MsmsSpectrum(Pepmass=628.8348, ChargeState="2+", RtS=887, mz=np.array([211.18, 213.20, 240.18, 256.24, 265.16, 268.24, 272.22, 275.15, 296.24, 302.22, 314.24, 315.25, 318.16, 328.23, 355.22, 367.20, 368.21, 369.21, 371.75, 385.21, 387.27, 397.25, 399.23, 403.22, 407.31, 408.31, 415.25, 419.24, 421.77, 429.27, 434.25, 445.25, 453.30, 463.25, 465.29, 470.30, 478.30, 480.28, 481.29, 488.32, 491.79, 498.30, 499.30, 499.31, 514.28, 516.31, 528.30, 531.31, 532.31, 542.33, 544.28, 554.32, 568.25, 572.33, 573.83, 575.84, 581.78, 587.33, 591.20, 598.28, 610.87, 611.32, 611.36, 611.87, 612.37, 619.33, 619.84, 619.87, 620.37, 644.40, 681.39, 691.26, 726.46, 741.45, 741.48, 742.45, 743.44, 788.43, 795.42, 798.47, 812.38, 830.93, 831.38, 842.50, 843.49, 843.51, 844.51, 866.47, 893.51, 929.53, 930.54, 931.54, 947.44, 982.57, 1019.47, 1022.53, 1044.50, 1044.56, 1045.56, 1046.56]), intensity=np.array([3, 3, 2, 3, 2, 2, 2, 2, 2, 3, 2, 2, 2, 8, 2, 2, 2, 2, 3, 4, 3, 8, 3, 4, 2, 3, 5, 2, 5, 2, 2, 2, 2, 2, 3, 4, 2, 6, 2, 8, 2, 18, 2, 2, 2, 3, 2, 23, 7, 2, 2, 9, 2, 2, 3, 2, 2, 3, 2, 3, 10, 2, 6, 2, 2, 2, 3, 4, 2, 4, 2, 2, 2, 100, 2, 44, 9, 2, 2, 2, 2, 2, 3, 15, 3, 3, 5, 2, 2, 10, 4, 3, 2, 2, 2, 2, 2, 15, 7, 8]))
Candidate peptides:
* LVDSTPLPVC(+57.02)R, 99%
Modified residues: carbamidomethylation on C10; Formula: C54H93N15O17S; Monoisotopic mass: 1255.6595 Da; Precursor error: -3.5 ppm; Bond coverage: 7 of 10; Source protein: Vacuolar aminopeptidase 1 (APE1, P14904); Position in protein: 193-203; Precursor neutral mass: 1255.655 Da; Peptide ends: one end was not made by the enzyme; Residues whose order the peaks leave open: L1-V2, V9-R11
Ions assigned:
434.25	y3 +VC(+57.02)R
531.31	y4 +P
644.40	y5 +L
741.45	y6 +P
842.50	y7 +T
929.53	y8 +S
1044.56	y9 +D
213.20	b2 +LV
328.23	b3 +D
415.25	b4 +S
516.31	b5 +T
397.25	b4-H2O
498.30	b5-H2O
387.27	a4
488.32	a5
499.30	b5-H2O iso1
532.31	y4 iso1
843.49	y7 iso1
930.54	y8 iso1
1045.56	y9 iso1

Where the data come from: Sample source (organism): Saccharomyces cerevisiae. Label-free proteomics of vacuoles isolated from wild-type and vps35Δ (retromer-deficient) Saccharomyces cerevisiae BY4741 cells harvested at stationary phase. The aim is to identify retromer cargoes that accumulate on vacuoles when retromer fails and that promote vacuolar membrane curvature linked to lipid droplet degradation. Vacuoles isolated from stationary-phase yeast cells; label-free LC-MS/MS acquired on Orbitrap Eclipse and timsTOF Pro for cross-validation. Sample details: strain: BY4741; material: isolated vacuoles; genotype: wild type; time: stationary phase. Proteins were proteolysed with trypsin. MS2 resolution: low (0.5 m/z tolerance).